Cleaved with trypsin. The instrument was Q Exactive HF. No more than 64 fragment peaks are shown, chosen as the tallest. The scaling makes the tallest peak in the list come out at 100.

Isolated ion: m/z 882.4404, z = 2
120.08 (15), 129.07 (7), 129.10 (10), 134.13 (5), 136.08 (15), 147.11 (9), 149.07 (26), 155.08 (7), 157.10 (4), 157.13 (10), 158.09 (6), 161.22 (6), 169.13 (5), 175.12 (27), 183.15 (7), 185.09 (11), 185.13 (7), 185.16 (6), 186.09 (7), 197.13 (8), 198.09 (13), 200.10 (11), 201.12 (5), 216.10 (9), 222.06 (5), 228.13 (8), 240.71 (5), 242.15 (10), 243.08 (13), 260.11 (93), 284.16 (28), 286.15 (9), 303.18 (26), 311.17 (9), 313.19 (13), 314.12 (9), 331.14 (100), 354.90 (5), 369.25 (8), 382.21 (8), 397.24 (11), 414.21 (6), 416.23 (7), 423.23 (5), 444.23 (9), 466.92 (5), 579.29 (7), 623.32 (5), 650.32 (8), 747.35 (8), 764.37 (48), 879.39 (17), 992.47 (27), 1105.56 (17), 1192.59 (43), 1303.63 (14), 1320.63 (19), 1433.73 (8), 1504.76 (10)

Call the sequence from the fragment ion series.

In neutral form, the 2+ precursor at m/z 882.4404 has a mass of 1762.866 Da.

y ions, from the C-terminus, starting at water plus a proton (19.018):
y1 175.12: +156.10 = R
y2 303.18: +128.06 = Q
y4 579.29: +276.11 = tentatively E + F, order unknown
y5 650.32: +71.03 = A
y6 764.37: +114.05 = N
y7 879.39: +115.02 = D
y8 992.47: +113.08 = L/I
y9 1105.56: +113.09 = L/I
y10 1192.59: +87.03 = S
y12 1433.73: +241.14 = tentatively L/I + Q, order unknown
y13 1504.76: +71.03 = A
What is left from the last y ion to MH+: 259.11 = tentatively C(+57.02) + V, or M + Q, order unknown

In the b series, reading runs from the N-terminus and begins at a proton (1.007):
b2 260.11: +259.10 = tentatively C(+57.02) + V, or M + Q, order unknown
b3 331.14: +71.03 = A
b4 444.23: +113.09 = L/I

b 444.23 plus y 1192.59 differs from the neutral mass plus two protons by 128.06 = Q

These singly charged ions give only part of the sequence: [259.10 Da]ALQSLLDNA[276.11 Da]QR. Leu and Ile weigh the same, so both are written L.

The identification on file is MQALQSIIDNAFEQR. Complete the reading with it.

259.10: MQ, 259.099 by calculation
276.11: FE, 276.111 by calculation
Total: 1762.867 Da calculated, 1762.866 Da from the precursor.

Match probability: 99%
Ions assigned:
| m/z | ion |
|---|---|
| 120.08 | Imm-F |
| 157.13 | int(AL-CO) |
| 158.09 | y1-NH3 |
| 175.12 | y1 |
| 185.13 | int(AL) |
| 186.09 | int(NA) |
| 198.09 | int(QS-H2O) |
| 200.10 | int(QA) |
| 201.12 | int(SI) |
| 216.10 | int(QS) |
| 242.15 | int(LQ) |
| 243.08 | b2-NH3 |
| 260.11 | b2 |
| 286.15 | y2-NH3 |
| 303.18 | y2 |
| 313.19 | int(QAL) |
| 314.12 | b3-NH3 |
| 331.14 | b3 |
| 414.21 | y3-H2O |
| 416.23 | a4 |
| 444.23 | b4 |
| 579.29 | y4 |
| 650.32 | y5 |
| 747.35 | y6-NH3 |
| 764.37 | y6 |
| 879.39 | y7 |
| 992.47 | y8 |
| 1105.56 | y9 |
| 1192.59 | y10 |
| 1303.63 | y11-NH3 |
| 1433.73 | y12 |
| 1504.76 | y13 |